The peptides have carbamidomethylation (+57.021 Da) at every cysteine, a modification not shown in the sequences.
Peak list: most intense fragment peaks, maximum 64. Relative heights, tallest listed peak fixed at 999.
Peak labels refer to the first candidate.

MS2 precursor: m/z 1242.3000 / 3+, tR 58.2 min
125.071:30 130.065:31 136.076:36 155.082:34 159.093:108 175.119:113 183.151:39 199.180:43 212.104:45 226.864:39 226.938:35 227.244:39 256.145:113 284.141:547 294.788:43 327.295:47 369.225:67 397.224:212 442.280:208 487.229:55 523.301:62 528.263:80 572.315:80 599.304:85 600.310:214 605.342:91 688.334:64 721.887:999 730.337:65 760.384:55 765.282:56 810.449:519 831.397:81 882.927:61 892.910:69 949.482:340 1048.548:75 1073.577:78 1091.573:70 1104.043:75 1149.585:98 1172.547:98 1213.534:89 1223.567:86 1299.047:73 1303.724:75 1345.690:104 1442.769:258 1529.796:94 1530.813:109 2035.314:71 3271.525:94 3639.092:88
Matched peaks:
immonium Y	136.076
y1	175.119
y4	442.280
y5	605.342
y14^2+	721.887
y9	949.482
y10	1048.548
y11	1149.585
y14	1442.769
y15	1529.796
Candidate peptides:
#1 VTREIPLPGPSSLDSFGN[Deamidated]LDVSPPVTVGGTEYPLGR, uncertain
#2 VTREIPLPGPSSLDSFGNLDVSPPVTVGGTEYPLGR isolated at M+1, outside chance
Organism: Homo sapiens | Neutral mass: 3723.878 Da

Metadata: Source species: Homo sapiens. Fragmentation = HCD.